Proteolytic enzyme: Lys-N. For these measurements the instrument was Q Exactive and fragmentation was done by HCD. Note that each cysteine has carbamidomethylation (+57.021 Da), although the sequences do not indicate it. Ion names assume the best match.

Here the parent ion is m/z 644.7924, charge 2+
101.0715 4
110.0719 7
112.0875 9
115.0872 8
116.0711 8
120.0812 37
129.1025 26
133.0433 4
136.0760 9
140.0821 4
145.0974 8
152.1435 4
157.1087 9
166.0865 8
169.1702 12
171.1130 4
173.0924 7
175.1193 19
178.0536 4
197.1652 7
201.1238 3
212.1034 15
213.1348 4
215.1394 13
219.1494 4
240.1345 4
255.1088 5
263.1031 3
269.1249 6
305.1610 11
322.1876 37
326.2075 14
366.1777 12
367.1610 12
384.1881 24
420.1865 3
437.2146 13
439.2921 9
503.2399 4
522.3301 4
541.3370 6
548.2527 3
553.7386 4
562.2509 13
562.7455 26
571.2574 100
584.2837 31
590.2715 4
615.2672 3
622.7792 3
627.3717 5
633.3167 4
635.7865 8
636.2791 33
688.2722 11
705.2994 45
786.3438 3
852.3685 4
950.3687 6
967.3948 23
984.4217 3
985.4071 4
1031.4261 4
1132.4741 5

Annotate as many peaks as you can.
y(1) = 166.0865; y(2) = 322.1876; y(3) = 437.2146; y(4) = 584.2837; y(6) = 786.3438; y(8) = 1031.4261; y(9) = 1132.4741; b(4) = 503.2399; b(5) = 590.2715; b(6) = 705.2994; b(7) = 852.3685; b(8) = 967.3948; b(9)(2+) = 562.2509; y(2)-NH3 = 305.1610; y(3)-NH3 = 420.1865; b(6)-NH3 = 688.2722; b(8)-NH3 = 950.3687; b(9)-NH3(2+) = 553.7386; parent-H2O(2+) = 635.7865; parent-NH3(2+) = 636.2791; internal DF = 263.1031; imm. R-NH3 = 112.0875; imm. F = 120.0812

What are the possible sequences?
RTNMSDFDRF
Estimated confidence: 99%

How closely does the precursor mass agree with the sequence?
The deviation from the calculated m/z of 644.7906 is +2.8 ppm.